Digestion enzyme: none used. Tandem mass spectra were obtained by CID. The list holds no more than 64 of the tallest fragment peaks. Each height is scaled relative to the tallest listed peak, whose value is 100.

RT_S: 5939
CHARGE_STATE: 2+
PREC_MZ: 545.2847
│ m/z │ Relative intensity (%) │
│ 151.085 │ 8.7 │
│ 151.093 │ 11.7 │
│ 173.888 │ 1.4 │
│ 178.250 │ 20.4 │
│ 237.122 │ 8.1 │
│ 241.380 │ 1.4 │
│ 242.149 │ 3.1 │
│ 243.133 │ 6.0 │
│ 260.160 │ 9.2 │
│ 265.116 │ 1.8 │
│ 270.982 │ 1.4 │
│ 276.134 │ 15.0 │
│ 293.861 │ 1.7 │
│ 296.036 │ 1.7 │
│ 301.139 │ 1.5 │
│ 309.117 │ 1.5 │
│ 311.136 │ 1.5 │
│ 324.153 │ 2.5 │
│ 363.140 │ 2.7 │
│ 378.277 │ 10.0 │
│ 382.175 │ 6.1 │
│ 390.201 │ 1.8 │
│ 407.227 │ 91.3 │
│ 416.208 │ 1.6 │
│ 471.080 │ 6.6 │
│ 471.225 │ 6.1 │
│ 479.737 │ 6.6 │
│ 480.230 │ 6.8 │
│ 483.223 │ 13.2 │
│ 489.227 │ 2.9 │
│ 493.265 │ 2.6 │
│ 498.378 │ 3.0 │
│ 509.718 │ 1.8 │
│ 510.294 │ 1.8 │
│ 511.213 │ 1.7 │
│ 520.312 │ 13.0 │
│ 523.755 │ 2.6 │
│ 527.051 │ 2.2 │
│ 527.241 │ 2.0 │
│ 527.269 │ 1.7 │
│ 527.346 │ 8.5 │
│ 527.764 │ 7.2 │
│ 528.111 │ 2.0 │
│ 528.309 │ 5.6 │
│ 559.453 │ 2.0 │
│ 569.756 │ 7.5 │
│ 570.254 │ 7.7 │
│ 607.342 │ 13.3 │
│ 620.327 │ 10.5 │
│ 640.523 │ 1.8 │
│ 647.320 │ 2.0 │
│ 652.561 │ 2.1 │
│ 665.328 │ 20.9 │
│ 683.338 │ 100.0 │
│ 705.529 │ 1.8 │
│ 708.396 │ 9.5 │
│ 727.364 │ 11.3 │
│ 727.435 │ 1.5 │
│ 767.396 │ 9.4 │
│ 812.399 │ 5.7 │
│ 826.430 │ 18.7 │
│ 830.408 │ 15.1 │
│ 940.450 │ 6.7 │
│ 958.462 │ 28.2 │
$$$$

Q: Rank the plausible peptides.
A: FYATSIFQL
How sure: 99%

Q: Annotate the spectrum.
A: {"y2+": 260.160, "y3+": 407.227, "y4+": 520.312, "y5+": 607.342, "y6+": 708.396, "b2+": 311.136, "b3+": 382.175, "b4+": 483.223, "b5+": 570.254, "b6+": 683.338, "b7+": 830.408, "b8+": 958.462, "y2-H2O+": 242.149, "y2-NH3+": 243.133, "y3-NH3+": 390.201, "b6-H2O+": 665.328, "b7-H2O+": 812.399, "b8-H2O+": 940.450, "internal FQ": 276.134}

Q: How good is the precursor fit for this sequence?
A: Calc. m/z 545.2844, error +0.6 ppm.

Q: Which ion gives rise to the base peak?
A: Peak m/z 683.338 -> b6+: the first 6 residues (FYATSI), charge 1+.

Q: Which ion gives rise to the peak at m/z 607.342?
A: Ion: y5+. m/z: 607.342. Corresponds to the last 5 residues (SIFQL), charge 1+.

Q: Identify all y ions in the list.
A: y2, y3, y4, y5 and y6.